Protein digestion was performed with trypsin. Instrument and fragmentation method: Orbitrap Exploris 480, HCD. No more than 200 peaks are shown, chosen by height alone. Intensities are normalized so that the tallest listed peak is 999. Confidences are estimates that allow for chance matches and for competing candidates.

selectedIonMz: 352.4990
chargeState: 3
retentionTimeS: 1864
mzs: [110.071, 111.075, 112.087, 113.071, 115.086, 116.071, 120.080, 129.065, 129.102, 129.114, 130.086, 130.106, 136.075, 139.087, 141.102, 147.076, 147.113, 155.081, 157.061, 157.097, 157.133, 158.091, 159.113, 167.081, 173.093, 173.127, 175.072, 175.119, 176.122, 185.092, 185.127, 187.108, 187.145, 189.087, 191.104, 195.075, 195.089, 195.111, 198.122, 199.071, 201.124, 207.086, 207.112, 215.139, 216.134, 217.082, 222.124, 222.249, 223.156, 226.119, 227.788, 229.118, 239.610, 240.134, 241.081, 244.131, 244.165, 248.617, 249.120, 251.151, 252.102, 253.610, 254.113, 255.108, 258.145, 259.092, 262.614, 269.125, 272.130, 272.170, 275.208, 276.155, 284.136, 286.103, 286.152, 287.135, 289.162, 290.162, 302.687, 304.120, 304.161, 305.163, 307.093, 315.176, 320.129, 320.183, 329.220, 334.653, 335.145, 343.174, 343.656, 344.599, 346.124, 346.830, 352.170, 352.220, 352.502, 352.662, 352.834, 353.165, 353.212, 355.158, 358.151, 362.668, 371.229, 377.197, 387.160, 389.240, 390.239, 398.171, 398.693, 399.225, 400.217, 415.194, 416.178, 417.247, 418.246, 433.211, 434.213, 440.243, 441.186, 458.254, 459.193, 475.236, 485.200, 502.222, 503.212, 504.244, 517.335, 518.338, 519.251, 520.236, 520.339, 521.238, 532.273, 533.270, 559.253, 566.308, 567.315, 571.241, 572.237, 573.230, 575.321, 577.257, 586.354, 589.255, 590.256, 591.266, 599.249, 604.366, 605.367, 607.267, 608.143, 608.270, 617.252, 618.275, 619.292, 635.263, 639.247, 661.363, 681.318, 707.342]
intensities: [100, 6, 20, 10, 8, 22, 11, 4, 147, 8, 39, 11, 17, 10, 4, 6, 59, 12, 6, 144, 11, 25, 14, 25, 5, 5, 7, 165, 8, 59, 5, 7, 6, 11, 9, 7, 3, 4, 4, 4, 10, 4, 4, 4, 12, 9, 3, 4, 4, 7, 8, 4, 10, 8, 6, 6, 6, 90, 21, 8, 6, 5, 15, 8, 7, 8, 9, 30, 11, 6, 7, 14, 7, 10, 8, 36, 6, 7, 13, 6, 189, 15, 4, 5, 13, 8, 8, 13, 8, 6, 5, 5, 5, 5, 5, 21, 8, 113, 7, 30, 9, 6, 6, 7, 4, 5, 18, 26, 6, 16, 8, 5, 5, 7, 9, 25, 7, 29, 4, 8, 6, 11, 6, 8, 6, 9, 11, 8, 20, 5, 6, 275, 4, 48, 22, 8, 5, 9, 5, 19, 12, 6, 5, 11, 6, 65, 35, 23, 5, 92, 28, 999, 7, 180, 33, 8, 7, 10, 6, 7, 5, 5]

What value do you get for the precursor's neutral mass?
Applying (m/z − 1.00728) × 3 yields 1054.475 Da.

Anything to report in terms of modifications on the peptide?
None to report.

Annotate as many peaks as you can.
110.07 -> immonium H, 111.08 -> immonium H isotope, 112.09 -> immonium R-NH3, 129.11 -> immonium R, 158.09 -> y1-NH3, 175.12 -> y1, 176.12 -> y1 isotope, 253.61 -> b4-H2O^2+, 255.11 -> b2-NH3, 262.61 -> b4^2+, 272.13 -> b2, 286.15 -> y2-H2O, 287.14 -> y2-NH3, 304.16 -> y2, 305.16 -> y2 isotope, 320.13 -> b5^2+, 346.83 -> p-NH3^3+, 352.50 -> p^3+, 352.83 -> p^3+ isotope, 387.16 -> b3, 400.22 -> y3-NH3, 417.25 -> y3, 441.19 -> b7^2+, 532.27 -> y4, 639.25 -> b5

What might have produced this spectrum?
DRDHDLER [firm, 99%]